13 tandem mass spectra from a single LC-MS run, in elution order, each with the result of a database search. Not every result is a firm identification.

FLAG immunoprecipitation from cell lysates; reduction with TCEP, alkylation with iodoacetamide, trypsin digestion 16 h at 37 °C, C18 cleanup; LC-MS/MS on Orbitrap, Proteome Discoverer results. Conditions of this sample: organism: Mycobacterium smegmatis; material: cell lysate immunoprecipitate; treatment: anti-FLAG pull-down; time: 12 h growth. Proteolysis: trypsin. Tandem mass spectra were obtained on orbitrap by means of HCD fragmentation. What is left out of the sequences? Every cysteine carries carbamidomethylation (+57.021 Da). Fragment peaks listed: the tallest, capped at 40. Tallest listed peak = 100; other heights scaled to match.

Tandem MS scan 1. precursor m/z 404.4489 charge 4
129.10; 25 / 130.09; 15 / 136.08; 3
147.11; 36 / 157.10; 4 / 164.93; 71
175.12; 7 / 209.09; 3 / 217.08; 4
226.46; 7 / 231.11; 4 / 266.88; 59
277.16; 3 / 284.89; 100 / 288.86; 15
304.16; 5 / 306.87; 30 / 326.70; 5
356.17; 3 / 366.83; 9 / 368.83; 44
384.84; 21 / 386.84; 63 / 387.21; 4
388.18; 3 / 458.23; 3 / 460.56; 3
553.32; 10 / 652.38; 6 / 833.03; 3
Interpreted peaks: none
Rank 1: none found

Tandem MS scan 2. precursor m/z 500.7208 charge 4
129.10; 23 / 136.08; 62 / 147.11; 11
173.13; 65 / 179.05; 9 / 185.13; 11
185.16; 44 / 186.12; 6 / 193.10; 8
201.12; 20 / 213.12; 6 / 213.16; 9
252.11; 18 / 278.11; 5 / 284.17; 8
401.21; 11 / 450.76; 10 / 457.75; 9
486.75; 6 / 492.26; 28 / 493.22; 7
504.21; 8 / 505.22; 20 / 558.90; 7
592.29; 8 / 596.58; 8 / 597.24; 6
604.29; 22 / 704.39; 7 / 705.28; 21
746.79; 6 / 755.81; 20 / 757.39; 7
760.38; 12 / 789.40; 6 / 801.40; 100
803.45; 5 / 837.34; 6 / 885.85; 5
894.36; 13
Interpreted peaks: none
Rank 1: not identified

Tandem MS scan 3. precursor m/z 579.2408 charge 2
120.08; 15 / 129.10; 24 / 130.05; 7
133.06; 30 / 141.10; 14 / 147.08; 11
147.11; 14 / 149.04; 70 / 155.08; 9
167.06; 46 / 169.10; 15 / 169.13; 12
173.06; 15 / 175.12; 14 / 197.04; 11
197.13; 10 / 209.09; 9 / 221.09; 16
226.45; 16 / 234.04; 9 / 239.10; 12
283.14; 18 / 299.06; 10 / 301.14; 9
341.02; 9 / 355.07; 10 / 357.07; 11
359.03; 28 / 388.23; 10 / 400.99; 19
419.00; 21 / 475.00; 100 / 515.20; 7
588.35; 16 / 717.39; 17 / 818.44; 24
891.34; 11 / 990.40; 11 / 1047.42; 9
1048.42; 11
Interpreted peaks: none
Rank 1: no reliable match

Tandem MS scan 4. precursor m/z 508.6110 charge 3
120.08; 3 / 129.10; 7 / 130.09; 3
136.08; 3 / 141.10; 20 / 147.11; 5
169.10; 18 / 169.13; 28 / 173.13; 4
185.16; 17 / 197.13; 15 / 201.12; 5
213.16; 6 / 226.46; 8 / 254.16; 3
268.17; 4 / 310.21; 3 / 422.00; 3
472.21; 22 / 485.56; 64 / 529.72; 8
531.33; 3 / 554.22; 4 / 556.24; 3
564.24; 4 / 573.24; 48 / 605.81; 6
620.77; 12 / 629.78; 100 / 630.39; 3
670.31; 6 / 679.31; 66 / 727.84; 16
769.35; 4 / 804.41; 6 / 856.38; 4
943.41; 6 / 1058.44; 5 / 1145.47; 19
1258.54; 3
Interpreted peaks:
ion	m/z
y11²⁺	605.81
b2 +LS	201.12
y2-H2O	254.16
a2	173.13
Rank 1: LSIAASTLDDKHPR [uncertain, 60%]

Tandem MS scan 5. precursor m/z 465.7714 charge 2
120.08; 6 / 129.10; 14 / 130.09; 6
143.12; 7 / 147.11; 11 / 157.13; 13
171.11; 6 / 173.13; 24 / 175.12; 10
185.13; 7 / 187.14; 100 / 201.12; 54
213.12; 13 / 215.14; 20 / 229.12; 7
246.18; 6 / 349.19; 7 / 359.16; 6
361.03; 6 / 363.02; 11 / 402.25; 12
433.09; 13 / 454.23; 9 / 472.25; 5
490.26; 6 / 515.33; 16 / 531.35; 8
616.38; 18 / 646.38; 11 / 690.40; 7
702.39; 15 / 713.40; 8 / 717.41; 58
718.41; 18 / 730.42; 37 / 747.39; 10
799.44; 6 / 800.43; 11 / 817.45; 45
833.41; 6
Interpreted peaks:
ion	m/z
y1 +R	175.12
y3 +NL	402.25
y4 +L	515.33
y5 +T	616.38
y6 +N	730.42
y7 +S	817.45
b2 +LS	201.12
y6-NH3	713.40
y7-H2O	799.44
y7-NH3	800.43
a2	173.13
Rank 1: LSNTLNLR [secure, 99%]
Residues the ladder does not order: N6-L7

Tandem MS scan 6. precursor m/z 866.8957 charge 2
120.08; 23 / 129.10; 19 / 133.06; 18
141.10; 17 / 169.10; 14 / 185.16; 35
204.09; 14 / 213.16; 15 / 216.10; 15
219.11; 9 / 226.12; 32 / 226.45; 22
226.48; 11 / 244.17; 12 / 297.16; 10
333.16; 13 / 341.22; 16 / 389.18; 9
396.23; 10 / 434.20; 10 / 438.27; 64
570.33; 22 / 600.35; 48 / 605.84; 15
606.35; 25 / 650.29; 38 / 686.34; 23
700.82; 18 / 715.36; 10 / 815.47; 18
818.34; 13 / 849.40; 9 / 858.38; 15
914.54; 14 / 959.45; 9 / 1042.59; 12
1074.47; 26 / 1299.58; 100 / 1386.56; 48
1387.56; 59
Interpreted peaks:
ion	m/z
y6	600.35
y9 +DED	959.45
y10 +D	1074.47
y12 +PQ	1299.58
y12²⁺	650.29
y13²⁺ +T	700.82
b2 +FA	219.11
b3 +N	333.16
b4 +T	434.20
precursor-NH3²⁺	858.38
internal TGG	216.10
imm F	120.08
Rank 1: FANTPQDDEDPLTGGR [probable, 90%]
Residues the ladder does not order: F1-A2, P5-Q6, D8-D10, P11-R16

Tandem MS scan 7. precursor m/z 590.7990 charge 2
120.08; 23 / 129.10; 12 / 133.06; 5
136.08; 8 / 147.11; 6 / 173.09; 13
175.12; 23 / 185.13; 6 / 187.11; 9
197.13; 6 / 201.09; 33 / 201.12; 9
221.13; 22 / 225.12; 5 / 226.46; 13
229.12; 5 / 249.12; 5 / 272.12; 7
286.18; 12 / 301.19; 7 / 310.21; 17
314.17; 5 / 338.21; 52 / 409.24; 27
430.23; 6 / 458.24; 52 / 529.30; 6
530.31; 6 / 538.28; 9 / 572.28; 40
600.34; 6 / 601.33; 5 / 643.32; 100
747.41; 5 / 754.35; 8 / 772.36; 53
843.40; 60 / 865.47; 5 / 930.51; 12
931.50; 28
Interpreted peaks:
ion	m/z
y1 +R	175.12
y4 +PAD	458.24
y5 +N	572.28
y6 +A	643.32
y7 +E	772.36
y8 +A	843.40
b2 +(-17.03)-QL	225.12
b3 +I	338.21
b4 +A	409.24
b5 +E	538.28
y7-H2O	754.35
a2	197.13
a3	310.21
internal AE-CO	173.09
internal IA	185.13
internal AE	201.09
internal AEA	272.12
Rank 1: (-17.03)-QLIAEANPADR [secure, 99%]
Residues the ladder does not order: Q1-L2, P8-D10

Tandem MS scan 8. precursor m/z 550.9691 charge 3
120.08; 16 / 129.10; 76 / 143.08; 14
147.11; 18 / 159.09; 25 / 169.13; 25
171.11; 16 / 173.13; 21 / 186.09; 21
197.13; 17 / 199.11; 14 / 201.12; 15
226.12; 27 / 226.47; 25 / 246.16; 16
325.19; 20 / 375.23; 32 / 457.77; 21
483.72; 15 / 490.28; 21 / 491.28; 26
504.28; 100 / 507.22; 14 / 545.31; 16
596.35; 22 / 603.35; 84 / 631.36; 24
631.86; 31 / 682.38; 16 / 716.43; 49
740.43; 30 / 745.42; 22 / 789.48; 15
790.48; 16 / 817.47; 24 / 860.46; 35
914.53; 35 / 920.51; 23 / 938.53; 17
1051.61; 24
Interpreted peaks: none
Rank 1: no peptide assigned

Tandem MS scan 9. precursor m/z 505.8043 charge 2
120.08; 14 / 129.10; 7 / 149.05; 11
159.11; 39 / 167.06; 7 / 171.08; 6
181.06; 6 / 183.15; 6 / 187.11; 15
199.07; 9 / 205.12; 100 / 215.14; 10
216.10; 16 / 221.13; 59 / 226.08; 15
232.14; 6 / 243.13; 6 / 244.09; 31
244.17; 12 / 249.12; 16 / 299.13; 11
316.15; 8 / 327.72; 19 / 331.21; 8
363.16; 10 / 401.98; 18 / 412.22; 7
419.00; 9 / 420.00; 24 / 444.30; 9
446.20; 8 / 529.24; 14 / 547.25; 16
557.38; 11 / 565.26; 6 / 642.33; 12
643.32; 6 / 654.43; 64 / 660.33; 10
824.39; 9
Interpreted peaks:
ion	m/z
y2 +GR	232.14
y3 +V	331.21
y5 +LI	557.38
y6 +P	654.43
y6²⁺	327.72
b2 +EN	244.09
b2-H2O	226.08
a2	216.10
Rank 1: ENLPLIVGR [secure, 99%]
Residues the ladder does not order: E1-N2, G8-R9

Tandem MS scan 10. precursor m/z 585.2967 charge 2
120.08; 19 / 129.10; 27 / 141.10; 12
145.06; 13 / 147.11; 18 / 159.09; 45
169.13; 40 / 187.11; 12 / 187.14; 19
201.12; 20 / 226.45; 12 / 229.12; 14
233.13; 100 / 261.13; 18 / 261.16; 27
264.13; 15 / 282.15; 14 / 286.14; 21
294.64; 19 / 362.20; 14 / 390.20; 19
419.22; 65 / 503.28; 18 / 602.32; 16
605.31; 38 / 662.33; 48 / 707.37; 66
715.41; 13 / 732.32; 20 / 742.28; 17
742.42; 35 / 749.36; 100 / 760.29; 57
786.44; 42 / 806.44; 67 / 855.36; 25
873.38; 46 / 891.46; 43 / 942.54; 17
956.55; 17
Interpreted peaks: none
Rank 1: unassigned

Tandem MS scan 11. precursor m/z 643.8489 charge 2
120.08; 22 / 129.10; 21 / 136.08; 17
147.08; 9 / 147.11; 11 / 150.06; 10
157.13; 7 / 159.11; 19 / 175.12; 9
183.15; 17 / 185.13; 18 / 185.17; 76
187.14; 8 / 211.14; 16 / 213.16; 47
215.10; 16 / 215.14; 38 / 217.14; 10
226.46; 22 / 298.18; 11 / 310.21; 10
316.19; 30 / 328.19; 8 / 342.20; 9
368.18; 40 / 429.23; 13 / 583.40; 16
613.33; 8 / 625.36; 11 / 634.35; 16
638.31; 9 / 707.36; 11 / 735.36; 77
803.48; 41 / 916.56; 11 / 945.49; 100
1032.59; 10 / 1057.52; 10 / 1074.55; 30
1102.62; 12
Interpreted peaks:
ion	m/z
y1 +R	175.12
y5	638.31
y6 +P	735.36
y6²⁺	368.18
y8 +PL	945.49
y9 +E	1074.55
b2 +VI	213.16
b3 +E	342.20
y9-NH3	1057.52
a2	185.17
internal PL-CO	183.15
internal PL	211.14
imm F	120.08
Rank 1: VIEPLPNAMFR [probable, 95%]
Residues the ladder does not order: V1-I2, P4-L5, N7-F10

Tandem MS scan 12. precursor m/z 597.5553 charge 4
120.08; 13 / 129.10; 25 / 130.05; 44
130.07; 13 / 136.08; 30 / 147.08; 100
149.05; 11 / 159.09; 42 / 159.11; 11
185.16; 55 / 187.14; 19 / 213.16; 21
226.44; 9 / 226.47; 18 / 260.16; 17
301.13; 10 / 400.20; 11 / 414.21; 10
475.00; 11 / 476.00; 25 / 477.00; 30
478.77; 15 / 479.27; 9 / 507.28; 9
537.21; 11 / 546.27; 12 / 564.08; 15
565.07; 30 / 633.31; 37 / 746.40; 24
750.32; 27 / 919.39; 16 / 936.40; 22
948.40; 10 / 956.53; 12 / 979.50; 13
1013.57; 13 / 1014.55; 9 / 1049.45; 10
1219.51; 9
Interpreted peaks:
ion	m/z
y4	546.27
y5 +S	633.31
y6 +I	746.40
y8 +PL	956.53
y8²⁺	478.77
y9 +G	1013.57
y9²⁺	507.28
b2 +IV	213.16
a2	185.16
imm Y	136.08
Rank 1: IVVGDPHDPDTDLGPLISYAHR [probable, 90%]
Residues the ladder does not order: I1-V2, V3-L13, P15-L16, Y19-R22

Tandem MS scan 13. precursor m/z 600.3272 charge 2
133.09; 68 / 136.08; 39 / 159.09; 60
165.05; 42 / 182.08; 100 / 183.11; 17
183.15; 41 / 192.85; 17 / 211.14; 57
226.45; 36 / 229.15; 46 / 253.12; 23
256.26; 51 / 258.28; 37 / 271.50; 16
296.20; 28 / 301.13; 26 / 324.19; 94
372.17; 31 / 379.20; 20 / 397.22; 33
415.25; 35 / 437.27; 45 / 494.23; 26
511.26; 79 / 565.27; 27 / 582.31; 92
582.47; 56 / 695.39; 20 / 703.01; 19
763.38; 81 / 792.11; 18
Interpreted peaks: none
Rank 1: no confident match